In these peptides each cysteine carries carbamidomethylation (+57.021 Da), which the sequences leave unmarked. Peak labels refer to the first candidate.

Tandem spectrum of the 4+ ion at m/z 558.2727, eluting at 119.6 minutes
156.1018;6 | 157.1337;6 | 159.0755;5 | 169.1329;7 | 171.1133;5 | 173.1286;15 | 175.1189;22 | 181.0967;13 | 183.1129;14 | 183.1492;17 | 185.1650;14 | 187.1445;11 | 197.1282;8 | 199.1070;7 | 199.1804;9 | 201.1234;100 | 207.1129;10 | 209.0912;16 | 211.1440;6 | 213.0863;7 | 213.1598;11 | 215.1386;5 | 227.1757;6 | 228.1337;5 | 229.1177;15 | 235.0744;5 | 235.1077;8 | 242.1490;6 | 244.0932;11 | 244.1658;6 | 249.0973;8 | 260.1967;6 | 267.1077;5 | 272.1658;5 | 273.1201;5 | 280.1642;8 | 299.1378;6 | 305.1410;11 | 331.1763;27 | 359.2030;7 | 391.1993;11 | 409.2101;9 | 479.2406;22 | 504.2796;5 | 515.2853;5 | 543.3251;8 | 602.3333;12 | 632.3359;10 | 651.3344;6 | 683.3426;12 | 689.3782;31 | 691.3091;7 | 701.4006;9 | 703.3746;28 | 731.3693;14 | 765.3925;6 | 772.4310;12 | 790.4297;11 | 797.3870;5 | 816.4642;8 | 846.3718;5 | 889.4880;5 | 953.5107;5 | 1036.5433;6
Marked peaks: 175.1189 -> y1 +R; 391.1993 -> y3 +SE; 504.2796 -> y4 +L; 632.3359 -> y5 +Q; 703.3746 -> y6 +A; 816.4642 -> y7 +I; 953.5107 -> y8 +H; 683.3426 -> y11++ +HQM(ox); 797.3870 -> y13++ +VE; 229.1177 -> b2 +DL; 765.3925 -> y13-CH4SO++; 201.1234 -> a2
Possible peptides:
1. DLSSSFVEHQM(ox)HIAQLSER (prob. 0.99)
Chemical formula: C94H148N28O33S | Monoisotopic mass: 2229.0484 Da | Explained intensity: 32% | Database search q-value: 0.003 | Protein: Cation-transporting P-type ATPase N-terminal domain-containing protein (catp-3, O16331) | Species: Caenorhabditis elegans | Precursor neutral mass: 2229.062 Da | Order not shown by the fragments: D1-L2, S3-F6, V7-E8, H9-M11, S17-E18

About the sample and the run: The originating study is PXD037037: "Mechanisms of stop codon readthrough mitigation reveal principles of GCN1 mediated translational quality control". Species in the dataset: Caenorhabditis elegans and Homo sapiens. Cleavage enzyme: trypsin. Instrument and fragmentation method: Q Exactive HF, HCD.